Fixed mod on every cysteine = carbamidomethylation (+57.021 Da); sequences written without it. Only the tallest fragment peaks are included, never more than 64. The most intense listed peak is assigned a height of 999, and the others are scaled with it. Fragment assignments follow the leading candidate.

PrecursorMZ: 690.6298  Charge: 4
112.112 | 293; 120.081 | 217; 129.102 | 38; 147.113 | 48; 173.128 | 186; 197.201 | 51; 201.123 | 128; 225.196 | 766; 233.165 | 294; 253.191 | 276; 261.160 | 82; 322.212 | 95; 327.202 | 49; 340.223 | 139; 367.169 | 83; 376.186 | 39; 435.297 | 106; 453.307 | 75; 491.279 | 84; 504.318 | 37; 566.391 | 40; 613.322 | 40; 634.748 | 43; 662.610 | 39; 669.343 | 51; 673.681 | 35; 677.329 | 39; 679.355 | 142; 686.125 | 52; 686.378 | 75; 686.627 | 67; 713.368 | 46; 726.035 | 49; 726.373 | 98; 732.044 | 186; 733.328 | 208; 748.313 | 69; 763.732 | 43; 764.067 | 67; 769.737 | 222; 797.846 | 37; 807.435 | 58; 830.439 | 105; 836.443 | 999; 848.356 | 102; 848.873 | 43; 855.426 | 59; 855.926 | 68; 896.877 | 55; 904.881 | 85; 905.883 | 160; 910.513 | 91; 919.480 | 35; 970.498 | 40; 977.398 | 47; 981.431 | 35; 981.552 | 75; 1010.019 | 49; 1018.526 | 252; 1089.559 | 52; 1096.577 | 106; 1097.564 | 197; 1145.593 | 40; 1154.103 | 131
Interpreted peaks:
836.443: y22^3
225.196: a2
233.165: int(LF-CO)
112.112: a1
253.191: b2
1018.526: y17^2
769.737: y20^3
120.081: Imm-F
1097.564: y19^2
732.044: y19^3
173.128: int(IS-CO)
679.355: y17^3
340.223: b3
1154.103: y20^2
201.123: int(IS)
435.297: b4-H2O
1096.577: y9
322.212: b3-H2O
910.513: y7
491.279: y8^2
261.160: int(LF)
981.552: y8
453.307: b4
686.378: precursor-NH3^4
855.926: y14^2 iso1
686.627: precursor-NH3^4 iso1
855.426: y14^2
807.435: y21^3
686.125: precursor-H2O^4
1010.019: y17-NH3^2
327.202: int(PTK)
147.113: y1
613.322: y15^3
1145.593: y20-NH3^2
566.391: b5
129.102: y1-H2O
504.318: y4
919.480: y15^2
Proposed peptides:
* (+26)-IISILGTPTKLENEQDAYSRPLFK (prob. 0.80)
Measured neutral mass: 2758.490 Da

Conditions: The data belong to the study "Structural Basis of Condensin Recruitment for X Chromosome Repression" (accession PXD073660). The analysed material came from Caenorhabditis elegans. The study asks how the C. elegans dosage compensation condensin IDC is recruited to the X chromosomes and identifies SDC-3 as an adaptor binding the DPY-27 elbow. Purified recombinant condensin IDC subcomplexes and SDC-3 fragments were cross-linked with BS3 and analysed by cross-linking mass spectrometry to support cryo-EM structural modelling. Recombinant proteins cross-linked with 0.5 mM BS3, cross-linked bands excised from SDS-PAGE, in-gel trypsin digest; Vanquish Neo with 50 cm µPAC Neo column, 60 min gradient; Orbitrap Ascend DDA, stepped HCD. Protease for the digest: trypsin. Run on Orbitrap Ascend.